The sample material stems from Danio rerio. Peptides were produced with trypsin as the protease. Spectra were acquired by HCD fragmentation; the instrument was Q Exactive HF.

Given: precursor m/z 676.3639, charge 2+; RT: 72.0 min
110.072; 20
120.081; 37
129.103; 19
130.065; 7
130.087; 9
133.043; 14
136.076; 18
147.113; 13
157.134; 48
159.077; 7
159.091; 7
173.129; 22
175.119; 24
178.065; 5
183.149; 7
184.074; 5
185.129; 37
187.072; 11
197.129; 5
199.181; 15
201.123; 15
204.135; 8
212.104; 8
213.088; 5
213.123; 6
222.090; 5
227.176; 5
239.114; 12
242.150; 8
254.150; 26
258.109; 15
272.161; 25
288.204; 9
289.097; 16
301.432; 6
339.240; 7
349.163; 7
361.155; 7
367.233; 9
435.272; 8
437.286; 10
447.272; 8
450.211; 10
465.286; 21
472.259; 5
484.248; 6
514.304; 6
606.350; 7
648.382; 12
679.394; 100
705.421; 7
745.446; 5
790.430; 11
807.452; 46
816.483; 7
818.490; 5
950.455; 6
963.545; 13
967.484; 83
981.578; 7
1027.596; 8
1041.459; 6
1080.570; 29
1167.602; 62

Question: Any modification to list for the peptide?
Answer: Yes, report carbamidomethylation on C5.

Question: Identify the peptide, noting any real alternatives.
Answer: ALSLC[Carbamidomethyl]QPFFIR
Certainty: 99%

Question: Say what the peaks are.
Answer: y5 at 679.394; y7 at 967.484; y9 at 1167.602; a2 at 157.134; y6 at 807.452; imm. F at 120.081; b2 at 185.129; y8 at 1080.570; b3-H2O at 254.150; b3 at 272.161; y1 at 175.119; internal-LS-CO at 173.129; internal-C[Carbamidomethyl]Q at 289.097; internal-LS at 201.123; imm. C(cam) at 133.043; y6-NH3 at 790.430; b4-H2O at 367.233; y2 at 288.204; y3 at 435.272; internal-SLC[Carbamidomethyl] at 361.155; y7-NH3 at 950.455; y7^2+ at 484.248